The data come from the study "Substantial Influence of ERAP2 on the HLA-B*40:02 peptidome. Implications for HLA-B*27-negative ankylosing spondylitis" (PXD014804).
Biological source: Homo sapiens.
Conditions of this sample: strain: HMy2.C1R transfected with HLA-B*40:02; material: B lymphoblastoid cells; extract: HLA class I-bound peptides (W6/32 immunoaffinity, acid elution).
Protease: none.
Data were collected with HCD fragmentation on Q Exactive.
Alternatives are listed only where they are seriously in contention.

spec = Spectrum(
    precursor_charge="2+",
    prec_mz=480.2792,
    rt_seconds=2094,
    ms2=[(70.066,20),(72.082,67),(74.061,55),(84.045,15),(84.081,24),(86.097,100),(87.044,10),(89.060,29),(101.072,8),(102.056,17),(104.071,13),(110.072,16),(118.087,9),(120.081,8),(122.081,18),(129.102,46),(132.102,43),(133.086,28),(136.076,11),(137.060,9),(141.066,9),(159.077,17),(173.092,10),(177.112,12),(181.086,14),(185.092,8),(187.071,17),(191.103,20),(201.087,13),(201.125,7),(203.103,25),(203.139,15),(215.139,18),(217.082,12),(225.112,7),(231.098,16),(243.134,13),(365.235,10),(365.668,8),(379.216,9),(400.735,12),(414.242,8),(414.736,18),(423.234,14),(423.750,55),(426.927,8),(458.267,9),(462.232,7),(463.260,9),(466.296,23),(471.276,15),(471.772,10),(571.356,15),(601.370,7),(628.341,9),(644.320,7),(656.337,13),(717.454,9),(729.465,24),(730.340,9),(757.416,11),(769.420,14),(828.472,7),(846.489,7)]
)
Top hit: TEKRIEAL, probability 80%; else other, probability 20%
Precursor neutral mass: 958.544 Da
Fragment ions: 86.097 -> immonium L/I; 74.061 -> a1+; 132.102 -> y1+; 203.103 -> a2+; 84.081 -> immonium K-NH3; 729.465 -> y6+; 414.736 -> b7++; 102.056 -> immonium E; 231.098 -> b2+; 203.139 -> y2+; 84.045 -> immonium E-H2O; 471.276 -> precursor-H2O++; 757.416 -> b6+; 365.235 -> y6++; 471.772 -> precursor-NH3++; 379.216 -> b6++; 601.370 -> y5+; 828.472 -> b7+